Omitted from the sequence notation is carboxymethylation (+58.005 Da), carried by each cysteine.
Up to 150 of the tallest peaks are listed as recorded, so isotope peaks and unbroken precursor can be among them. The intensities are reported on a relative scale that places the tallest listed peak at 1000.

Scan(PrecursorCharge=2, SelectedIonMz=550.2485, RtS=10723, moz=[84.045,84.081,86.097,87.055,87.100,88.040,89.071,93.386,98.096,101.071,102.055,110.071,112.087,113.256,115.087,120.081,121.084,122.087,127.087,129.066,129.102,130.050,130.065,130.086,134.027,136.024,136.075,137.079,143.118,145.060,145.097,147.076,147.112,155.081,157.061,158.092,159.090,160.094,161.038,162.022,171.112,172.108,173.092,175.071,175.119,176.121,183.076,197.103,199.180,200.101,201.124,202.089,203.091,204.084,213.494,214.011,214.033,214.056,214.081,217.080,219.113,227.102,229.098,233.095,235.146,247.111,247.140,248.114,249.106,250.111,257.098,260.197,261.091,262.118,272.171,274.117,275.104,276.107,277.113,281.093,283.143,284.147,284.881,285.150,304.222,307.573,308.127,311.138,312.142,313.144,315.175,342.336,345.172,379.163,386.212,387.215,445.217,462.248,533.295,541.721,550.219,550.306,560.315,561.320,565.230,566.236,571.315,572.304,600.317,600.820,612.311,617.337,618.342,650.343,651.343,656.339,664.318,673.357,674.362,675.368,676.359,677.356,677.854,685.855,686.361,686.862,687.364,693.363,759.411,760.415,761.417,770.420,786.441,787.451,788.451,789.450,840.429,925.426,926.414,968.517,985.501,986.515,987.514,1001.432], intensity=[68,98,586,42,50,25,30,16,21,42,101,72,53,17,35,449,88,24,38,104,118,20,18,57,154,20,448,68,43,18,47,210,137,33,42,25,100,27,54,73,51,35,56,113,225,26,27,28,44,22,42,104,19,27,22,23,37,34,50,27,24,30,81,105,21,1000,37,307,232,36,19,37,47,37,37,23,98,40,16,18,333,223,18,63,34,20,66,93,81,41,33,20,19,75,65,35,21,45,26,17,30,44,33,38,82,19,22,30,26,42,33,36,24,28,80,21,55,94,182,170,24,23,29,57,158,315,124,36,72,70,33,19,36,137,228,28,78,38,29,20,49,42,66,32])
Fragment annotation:
imm(F): 120.081
a2+: 147.076
y1+: 147.112
y1-H2O+: 129.102
b2+: 175.071
imm(W): 159.090
imm(K-NH3): 84.081
imm(F) M+1: 121.084
y3+: 379.163
y2+: 308.127
y1-NH3+: 130.086
y5+: 664.318
b3-H2O+: 214.081
b2-H2O+: 157.061
y8+: 925.426
imm(W) M+1: 160.094
imm(F) M+2: 122.087
Interpretation: SSGGFVWACK (confidence 0.98)
Modifications: only the fixed ones
Elemental formula: C49H70N12O15S
Calculated monoisotopic mass: 1098.4804 Da
Mass error: +1.8 ppm
Explained intensity: 16%
Bond coverage: 5 of 9
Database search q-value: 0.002
Precursor neutral mass: 1098.482 Da

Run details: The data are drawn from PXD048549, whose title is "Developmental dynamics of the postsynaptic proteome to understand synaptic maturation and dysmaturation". Organisms in this study: Callithrix jacchus and Mus musculus. Recorded for this sample: health: normal; time: adult; extract: postsynaptic density fraction. Enzyme: trypsin. Instrument and fragmentation method: Q Exactive HF-X, HCD.